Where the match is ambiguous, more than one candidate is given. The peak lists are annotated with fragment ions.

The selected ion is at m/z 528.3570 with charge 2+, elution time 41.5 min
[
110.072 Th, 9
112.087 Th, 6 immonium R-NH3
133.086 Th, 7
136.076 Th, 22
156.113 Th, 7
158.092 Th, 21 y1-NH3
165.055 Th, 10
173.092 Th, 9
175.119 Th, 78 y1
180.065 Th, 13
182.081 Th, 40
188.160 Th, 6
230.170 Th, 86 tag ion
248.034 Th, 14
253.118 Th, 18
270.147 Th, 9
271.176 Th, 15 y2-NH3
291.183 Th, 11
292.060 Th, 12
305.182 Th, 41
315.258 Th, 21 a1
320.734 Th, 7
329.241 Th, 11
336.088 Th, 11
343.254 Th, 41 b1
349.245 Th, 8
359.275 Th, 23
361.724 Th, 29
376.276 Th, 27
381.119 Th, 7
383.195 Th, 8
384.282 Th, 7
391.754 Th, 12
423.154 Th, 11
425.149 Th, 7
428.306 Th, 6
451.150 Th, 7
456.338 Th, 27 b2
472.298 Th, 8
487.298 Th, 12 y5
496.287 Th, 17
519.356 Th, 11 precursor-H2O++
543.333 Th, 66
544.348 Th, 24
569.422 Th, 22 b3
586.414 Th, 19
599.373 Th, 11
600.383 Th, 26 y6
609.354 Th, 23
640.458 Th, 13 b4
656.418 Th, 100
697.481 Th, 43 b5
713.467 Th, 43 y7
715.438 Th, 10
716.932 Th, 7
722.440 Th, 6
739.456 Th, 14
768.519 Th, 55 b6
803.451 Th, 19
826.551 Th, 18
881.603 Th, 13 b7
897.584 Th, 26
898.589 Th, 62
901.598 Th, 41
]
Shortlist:
#1 [+229.1629]-LILAGALR 99%
PTMs: a TMT 6/10/11-plex tag on the N-terminus; Theoretical neutral mass: 1054.7066 Da; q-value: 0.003; Neutral mass: 1054.699 Da; Order taken from the database: none

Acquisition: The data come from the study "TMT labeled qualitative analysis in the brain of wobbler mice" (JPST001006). Biological source: Mus musculus. Brain proteins digested, TMT-labelled, pooled, high-pH reversed-phase fractionated; LC-MS/MS on Q Exactive. Sample conditions: material: brain; tmt mix: wobbler and wild type; fraction: 12. The peptides result from digestion with trypsin. Tandem mass spectra were obtained on Q Exactive.